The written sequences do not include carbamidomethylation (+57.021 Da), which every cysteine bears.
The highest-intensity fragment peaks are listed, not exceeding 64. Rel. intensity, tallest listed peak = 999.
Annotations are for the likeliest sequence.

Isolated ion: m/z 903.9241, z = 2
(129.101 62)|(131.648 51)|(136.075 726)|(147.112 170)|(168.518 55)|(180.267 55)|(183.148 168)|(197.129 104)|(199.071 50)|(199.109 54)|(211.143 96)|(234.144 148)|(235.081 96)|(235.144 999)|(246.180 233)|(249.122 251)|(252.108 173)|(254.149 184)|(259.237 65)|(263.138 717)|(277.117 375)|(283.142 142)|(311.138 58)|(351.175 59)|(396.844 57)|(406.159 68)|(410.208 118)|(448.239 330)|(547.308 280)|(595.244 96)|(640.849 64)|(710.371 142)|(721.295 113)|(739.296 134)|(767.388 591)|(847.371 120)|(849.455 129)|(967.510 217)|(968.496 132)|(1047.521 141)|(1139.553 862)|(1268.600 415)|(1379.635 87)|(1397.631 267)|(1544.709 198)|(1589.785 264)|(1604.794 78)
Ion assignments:
* 129.10 = y(1)-18
* 136.08 = imm. Y
* 147.11 = y(1)
* 235.14 = a(2)
* 246.18 = y(2)
* 249.12 = internal FE-28
* 263.14 = b(2)
* 277.12 = internal FE
* 283.14 = internal YF-28
* 311.14 = internal YF
* 406.16 = internal FEE
* 410.21 = b(3)
* 448.24 = y(4)
* 547.31 = y(5)
* 710.37 = y(6)
* 767.39 = y(7)
* 967.51 = y(9)
* 1139.55 = y(11)
* 1268.60 = y(12)
* 1379.64 = y(13)-18
* 1397.63 = y(13)
* 1544.71 = y(14)
Assignment: VYFEEGDSLGYVSDVK, near certain
Formula: C82H119N17O29 | Matched intensity: 73% | Species: Flavobacterium johnsoniae | Measured neutral mass: 1805.834 Da

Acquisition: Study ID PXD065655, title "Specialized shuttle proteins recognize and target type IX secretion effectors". Sample source (organism): Flavobacterium johnsoniae. Conditions of this sample: strain: CJ1827 (streptomycin-resistant derivative of ATCC 17061); material: cell lysate; medium: Casitone Yeast Extract (CYE); extract: anti-GFP co-immunoprecipitation after DSSO cross-linking. Enzymatic digestion was performed using trypsin. The mass spectrometer was Q Exactive Plus. The software merged each recognised isotope cluster into one peak at charge 1.